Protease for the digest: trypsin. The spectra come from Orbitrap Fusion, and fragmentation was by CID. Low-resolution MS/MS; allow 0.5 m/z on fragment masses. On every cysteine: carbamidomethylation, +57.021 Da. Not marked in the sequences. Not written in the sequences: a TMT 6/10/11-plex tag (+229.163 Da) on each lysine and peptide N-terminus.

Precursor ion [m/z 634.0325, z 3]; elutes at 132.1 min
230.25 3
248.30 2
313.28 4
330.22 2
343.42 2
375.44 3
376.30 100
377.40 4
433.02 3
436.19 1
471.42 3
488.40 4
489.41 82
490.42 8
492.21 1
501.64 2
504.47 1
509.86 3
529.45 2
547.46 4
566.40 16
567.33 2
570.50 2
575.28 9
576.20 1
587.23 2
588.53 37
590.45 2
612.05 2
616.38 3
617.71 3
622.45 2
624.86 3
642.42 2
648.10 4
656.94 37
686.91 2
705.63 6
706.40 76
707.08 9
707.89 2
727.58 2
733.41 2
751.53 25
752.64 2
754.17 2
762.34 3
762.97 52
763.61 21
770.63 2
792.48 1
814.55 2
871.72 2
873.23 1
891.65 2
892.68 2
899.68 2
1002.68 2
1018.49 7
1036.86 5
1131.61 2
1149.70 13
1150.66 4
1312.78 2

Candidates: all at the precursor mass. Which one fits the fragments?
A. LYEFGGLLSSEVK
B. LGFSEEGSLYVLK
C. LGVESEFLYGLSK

The answer is B, LGFSEEGSLYVLK. Matching the b and y ions to the spectrum gives 3 for A, 13 for B and 3 for C.

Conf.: very strong
Annotation: [(376.30, "y1"), (377.40, "y1 M+1"), (433.02, "y5^2+"), (471.42, "y2-18"), (489.41, "y2"), (490.42, "y2 M+1"), (509.86, "b8-18^2+"), (547.46, "b3"), (566.40, "b9-18^2+"), (570.50, "y3-18"), (575.28, "b9^2+"), (588.53, "y3"), (616.38, "b4-18"), (648.10, "b10-18^2+"), (656.94, "b10^2+"), (706.40, "b11^2+"), (751.53, "y4"), (752.64, "y4 M+1"), (754.17, "b12-18^2+"), (762.97, "b12^2+"), (763.61, "b5"), (770.63, "y12-18^2+"), (892.68, "b6"), (1149.70, "b9"), (1150.66, "b9 M+1"), (1312.78, "b10")]